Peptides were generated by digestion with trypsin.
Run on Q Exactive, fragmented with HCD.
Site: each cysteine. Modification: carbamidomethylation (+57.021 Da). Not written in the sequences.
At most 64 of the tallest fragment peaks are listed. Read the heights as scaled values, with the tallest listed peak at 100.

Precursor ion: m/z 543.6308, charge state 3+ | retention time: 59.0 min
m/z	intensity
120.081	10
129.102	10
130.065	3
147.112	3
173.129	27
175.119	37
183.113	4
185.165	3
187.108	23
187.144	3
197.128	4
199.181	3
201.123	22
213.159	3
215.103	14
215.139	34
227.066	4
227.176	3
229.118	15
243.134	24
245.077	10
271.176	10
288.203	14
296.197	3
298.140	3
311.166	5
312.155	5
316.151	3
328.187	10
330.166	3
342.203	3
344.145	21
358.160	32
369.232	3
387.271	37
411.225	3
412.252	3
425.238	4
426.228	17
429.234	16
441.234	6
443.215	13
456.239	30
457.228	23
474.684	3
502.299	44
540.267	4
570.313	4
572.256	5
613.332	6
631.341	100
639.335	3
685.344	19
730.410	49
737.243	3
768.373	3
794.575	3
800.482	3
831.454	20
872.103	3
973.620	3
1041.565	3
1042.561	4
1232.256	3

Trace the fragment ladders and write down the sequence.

The precursor has m/z 543.6308 and charge 3+, which gives a neutral mass of 1627.871 Da.

y ladder, read from the C-terminal end, beginning with water plus a proton (19.018):
y1 175.119: +156.101 = R
y2 288.203: +113.084 = L/I
y3 387.271: +99.068 = V
y4 502.299: +115.028 = D
y5 631.341: +129.042 = E
y6 730.410: +99.069 = V
y7 831.454: +101.044 = T
The gap from the last y ion to the whole peptide (MH+) is 797.42, which corresponds to a stretch that the mass alone does not identify

b series, read from the N-terminus, starting from a proton (1.007):
b2 243.134: +242.127 = a gap that may be E + L/I, or K + N (this step gives no order)
b3 358.160: +115.026 = D
b4 457.228: +99.068 = V
b5 570.313: +113.085 = L/I
b6 685.344: +115.031 = D

From b 685.344, y 831.454 and the neutral mass: 113.09 = L/I

Reading, N- to C-terminus: (242.127 Da)DVLDLTVEDVLR (unresolved stretches are given as masses). L stands for leucine or isoleucine, which have the same mass.

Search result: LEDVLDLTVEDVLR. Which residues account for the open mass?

LE accounts for the 242.127 gap (calc. 242.127).
Its calculated mass is 1627.867 Da, and the precursor gives 1627.871.

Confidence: very high, 99%
Fragment ions: 175.12 y1 | 288.20 y2 | 387.27 y3 | 502.30 y4 | 631.34 y5 | 730.41 y6 | 831.45 y7 | 243.13 b2 | 358.16 b3 | 457.23 b4 | 570.31 b5 | 685.34 b6 | 271.18 y2-NH3 | 613.33 y5-H2O | 1041.57 y9-H2O | 215.14 a2 | 330.17 a3 | 429.23 a4 | 173.13 int TV-CO | 183.11 int TV-H2O | 185.17 int VL-CO | 187.11 int DV-CO | 201.12 int TV | 213.16 int VL | 215.10 int DV | 227.07 int ED-H2O | 229.12 int LD | 245.08 int ED | 328.19 int DVL | 342.20 int LDL | 344.15 int EDV | 443.22 int DVLD | 1042.56 y9-H2O+i